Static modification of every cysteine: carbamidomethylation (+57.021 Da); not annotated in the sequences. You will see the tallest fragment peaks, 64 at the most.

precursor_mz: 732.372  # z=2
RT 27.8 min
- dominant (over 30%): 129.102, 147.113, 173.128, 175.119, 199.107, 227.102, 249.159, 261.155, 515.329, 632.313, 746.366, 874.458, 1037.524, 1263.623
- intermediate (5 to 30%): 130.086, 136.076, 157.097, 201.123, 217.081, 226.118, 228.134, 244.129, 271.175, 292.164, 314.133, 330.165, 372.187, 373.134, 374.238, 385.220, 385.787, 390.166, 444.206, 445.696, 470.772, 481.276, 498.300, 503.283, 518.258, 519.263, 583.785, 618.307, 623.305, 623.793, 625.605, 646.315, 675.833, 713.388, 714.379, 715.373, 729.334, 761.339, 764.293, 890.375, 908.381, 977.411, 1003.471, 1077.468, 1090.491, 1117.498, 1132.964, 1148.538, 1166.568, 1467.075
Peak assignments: 129.102 = y1-H2O; 130.086 = y1-NH3; 136.076 = Y immonium; 147.113 = y1; 173.128 = a2; 199.107 = internal PE-CO; 201.123 = b2; 227.102 = internal PE; 228.134 = internal IN; 244.129 = y2-NH3; 261.155 = y2; 292.164 = internal YK; 314.133 = internal SPE; 372.187 = internal KQN[Deamidated]; 373.134 = internal QN[Deamidated]E; 374.238 = y3; 390.166 = internal PEY; 503.283 = y4; 518.258 = internal PEYK; 519.263 = y8++; 583.785 = y9++; 618.307 = y5; 623.305 = y10-H2O++; 623.793 = y10-NH3++; 632.313 = y10++; 646.315 = internal PEYKQ; 675.833 = y11++; 729.334 = y6-NH3; 746.366 = y6; 761.339 = internal PEYKQN[Deamidated]; 874.458 = y7; 1037.524 = y8; 1090.491 = b9; 1166.568 = y9; 1263.623 = y10
Leading candidate: LSPEYKQN[Deamidated]EINK
Probability correct: 98%
Mods: deamidation on N8
Molecular formula: C64H102N16O23
Taxon: Homo sapiens
Precursor neutral mass: 1462.729 Da
Residues the ladder does not order: none

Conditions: Sample: Homo sapiens. Sample details: clinical group: histologically normal; time: adult; material: spinal cord; extract: basic reversed-phase peptide fractionation; method: basic reversed-phase fractionation, LTQ Orbitrap Elite; fraction: 19. Proteolytic enzyme: trypsin. Fragment ions were generated by HCD.